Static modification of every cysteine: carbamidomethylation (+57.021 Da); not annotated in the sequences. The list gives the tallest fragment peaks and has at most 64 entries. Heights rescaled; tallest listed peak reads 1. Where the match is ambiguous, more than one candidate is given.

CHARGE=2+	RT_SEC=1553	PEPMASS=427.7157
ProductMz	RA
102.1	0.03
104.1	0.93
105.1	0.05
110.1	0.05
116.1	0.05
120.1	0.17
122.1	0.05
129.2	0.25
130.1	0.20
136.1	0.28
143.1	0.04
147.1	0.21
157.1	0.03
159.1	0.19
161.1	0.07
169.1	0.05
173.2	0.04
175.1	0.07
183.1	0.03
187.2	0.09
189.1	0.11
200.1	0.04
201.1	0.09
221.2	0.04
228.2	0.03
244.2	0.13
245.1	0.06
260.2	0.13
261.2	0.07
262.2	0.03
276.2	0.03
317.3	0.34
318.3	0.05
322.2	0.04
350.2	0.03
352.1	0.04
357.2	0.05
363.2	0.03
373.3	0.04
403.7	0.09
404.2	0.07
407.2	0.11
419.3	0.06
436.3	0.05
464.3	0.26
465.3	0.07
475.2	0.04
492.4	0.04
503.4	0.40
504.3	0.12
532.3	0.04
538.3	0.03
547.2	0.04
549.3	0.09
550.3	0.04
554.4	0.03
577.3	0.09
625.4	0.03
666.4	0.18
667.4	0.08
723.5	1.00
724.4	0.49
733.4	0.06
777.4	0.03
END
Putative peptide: MGYWGLK [99%]
Elemental formula: C41H59N9O9S
Matched intensity: 51%
Bonds covered: 6 of 6
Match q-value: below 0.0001
Stretches of unproven order: none
Annotation: {"y(1)": 147.1, "y(2)": 260.2, "y(3)": 317.3, "y(4)": 503.4, "y(5)": 666.4, "y(6)": 723.5, "b(2)": 189.1, "b(3)": 352.1, "b(4)": 538.3, "y(1)-H2O": 129.2, "b(5)-H2O": 577.3, "a(2)": 161.1, "immonium Y": 136.1, "immonium W": 159.1, "y(4)+i": 504.3, "y(5)+i": 667.4, "y(6)+i": 724.4}

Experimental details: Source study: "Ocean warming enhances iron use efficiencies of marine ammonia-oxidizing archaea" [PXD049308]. The material is from Nitrosopumilus maritimus SCM1. Conditions of this sample: strain: SCM1; material: whole cells; medium: trace metal clean medium with 1 mM ammonia. Proteins were proteolysed with trypsin. The spectra were recorded on Orbitrap Fusion. Low-resolution MS/MS; allow 0.5 m/z on fragment masses.